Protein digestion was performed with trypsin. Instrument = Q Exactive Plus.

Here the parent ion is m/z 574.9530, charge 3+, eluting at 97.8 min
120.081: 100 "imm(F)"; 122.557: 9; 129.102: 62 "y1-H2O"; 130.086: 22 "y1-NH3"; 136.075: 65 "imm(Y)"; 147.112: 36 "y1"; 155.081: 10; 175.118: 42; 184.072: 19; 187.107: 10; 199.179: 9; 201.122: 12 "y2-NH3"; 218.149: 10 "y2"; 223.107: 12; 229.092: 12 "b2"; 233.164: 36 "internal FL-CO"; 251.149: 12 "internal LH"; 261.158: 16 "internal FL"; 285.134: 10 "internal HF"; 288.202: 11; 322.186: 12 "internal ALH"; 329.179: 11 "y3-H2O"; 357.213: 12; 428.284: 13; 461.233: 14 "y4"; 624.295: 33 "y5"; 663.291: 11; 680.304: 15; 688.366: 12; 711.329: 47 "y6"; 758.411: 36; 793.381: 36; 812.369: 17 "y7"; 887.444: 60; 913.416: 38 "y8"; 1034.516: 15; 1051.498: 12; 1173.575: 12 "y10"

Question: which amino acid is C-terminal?
K, lysine.

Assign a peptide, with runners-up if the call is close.
NNALHFLTTSYNEAK
Est. probability: 99%

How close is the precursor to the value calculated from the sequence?
The calculated m/z comes out at 574.9530, for an error of -0.1 ppm.